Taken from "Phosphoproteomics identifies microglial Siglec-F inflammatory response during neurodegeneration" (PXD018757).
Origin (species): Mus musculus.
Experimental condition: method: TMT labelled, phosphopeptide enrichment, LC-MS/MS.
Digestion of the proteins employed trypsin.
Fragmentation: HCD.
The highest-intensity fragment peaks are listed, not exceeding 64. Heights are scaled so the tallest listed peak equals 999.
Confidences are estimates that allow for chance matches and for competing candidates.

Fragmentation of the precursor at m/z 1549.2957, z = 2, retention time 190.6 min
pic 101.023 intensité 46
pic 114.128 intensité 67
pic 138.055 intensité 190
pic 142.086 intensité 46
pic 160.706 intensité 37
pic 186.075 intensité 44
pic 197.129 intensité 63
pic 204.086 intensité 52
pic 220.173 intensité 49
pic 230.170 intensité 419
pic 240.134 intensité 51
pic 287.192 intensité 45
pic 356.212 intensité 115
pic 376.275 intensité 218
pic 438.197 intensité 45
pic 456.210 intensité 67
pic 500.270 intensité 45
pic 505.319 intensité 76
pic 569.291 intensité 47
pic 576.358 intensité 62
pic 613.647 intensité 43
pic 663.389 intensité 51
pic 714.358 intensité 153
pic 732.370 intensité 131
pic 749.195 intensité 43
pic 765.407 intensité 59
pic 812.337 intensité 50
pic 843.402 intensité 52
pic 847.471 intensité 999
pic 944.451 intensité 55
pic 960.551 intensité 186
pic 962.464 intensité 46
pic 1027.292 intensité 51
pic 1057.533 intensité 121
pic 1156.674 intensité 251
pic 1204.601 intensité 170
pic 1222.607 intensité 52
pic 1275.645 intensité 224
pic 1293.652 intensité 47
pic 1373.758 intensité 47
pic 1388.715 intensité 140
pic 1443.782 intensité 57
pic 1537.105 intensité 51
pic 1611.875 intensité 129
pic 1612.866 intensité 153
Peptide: (tmt)-GS(ph)GSVDETLFALPAASEPVIPSSAEK(tmt)
Conf.: leaning
Other candidates: (tmt)-GSGS(ph)VDETLFALPAASEPVIPSSAEK(tmt) - doubtful
Positional isomers that this scan does not fully resolve.
Protein: Reticulon-4 (Rtn4, Q99P72)
Precursor neutral mass: 3096.577 Da
Assignments for the leading candidate: 376.28 y1, 505.32 y2, 576.36 y3, 663.39 y4, 847.47 y6, 960.55 y7, 1156.67 y9, 1443.78 y12, 1611.88 y14, 287.19 b1, 812.34 b6, 356.21 b2-98, 500.27 b4-98, 714.36 b6-98, 843.40 b7-98, 944.45 b8-98, 1057.53 b9-98, 1204.60 b10-98, 1275.65 b11-98, 1388.72 b12-98, 197.13 PV internal, 240.13 PAA internal, 456.21 PAASE internal, 230.17 intact tag, 1612.87 y14 isotope